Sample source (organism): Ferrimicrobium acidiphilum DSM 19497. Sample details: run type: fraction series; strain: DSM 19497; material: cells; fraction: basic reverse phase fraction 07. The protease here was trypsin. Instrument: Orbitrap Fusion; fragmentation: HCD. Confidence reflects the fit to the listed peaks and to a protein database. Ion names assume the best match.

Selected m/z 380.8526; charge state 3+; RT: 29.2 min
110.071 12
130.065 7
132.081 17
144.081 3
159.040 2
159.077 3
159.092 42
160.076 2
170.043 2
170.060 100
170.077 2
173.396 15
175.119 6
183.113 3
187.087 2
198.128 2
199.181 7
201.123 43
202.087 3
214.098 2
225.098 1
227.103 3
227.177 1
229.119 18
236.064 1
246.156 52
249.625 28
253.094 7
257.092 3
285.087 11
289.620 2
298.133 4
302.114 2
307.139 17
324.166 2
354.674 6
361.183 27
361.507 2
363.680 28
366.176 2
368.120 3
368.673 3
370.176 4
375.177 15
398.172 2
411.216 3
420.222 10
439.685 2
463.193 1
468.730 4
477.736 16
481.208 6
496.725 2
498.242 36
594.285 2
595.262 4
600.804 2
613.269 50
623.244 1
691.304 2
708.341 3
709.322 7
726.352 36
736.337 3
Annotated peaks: 110.071 (immonium H), 159.092 (immonium W), 175.119 (y1), 199.181 (int. LL-CO), 201.123 (int. DL-CO), 225.098 (int. DH-CO), 227.177 (int. LL), 229.119 (int. DL), 246.156 (y2), 249.625 (y4 2+), 253.094 (int. DH), 298.133 (y5-H2O 2+), 302.114 (b2), 307.139 (y5 2+), 354.674 (y6-H2O 2+), 361.183 (y3), 363.680 (y6 2+), 366.176 (int. LDH), 368.120 (int. DHD), 375.177 (precursor-NH3 3+), 411.216 (y7-H2O 2+), 420.222 (y7 2+), 468.730 (y8-H2O 2+), 477.736 (y8 2+), 498.242 (y4), 595.262 (y5-H2O), 613.269 (y5), 708.341 (y6-H2O), 709.322 (y6-NH3), 726.352 (y6)
Hits: {"WDLLDHDAR": 0.99}
Formula: C50H73N15O16 | Theoretical neutral mass: 1139.5360 Da | Matched intensity: 69% | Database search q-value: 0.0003 | Protein's organism: Ferrimicrobium acidiphilum | Measured neutral mass: 1139.536 Da